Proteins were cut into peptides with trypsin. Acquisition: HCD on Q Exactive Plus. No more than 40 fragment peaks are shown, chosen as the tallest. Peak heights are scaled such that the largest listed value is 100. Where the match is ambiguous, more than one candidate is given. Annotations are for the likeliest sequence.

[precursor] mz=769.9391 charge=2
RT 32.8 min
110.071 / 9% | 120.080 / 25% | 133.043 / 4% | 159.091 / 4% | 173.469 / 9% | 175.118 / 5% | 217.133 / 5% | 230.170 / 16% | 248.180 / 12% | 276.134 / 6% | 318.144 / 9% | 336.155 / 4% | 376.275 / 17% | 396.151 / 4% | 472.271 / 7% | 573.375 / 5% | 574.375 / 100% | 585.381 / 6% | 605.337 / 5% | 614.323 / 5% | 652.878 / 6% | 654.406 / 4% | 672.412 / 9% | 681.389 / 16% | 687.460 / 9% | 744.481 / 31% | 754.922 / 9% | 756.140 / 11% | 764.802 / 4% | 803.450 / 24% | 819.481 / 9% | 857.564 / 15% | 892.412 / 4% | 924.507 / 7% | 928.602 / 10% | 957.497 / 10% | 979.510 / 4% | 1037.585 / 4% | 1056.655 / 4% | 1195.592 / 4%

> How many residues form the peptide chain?
Number of residues: 12.

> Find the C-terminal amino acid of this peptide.
Lysine, written K.

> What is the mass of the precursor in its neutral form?
Take the m/z, subtract 1.00728, multiply what remains by 2, and you get 1537.864 Da.

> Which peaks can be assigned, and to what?
120.080 → imm F
230.170 → intact tag
276.134 → internal FQ
318.144 → b3-H2O+
336.155 → b3+
376.275 → y1+
574.375 → y3+
687.460 → y4+
744.481 → y5+
857.564 → y6+
928.602 → y7+
1056.655 → y8+

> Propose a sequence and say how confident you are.
- TSFFQALGIPTK(+229.16) - secure

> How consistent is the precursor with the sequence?
Referenced to the computed m/z of 769.9426, the error is -4.6 ppm.

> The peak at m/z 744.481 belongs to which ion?
The annotation at m/z 744.481 is y5+, which stands for the last 5 residues (GIPTK), charge 1+.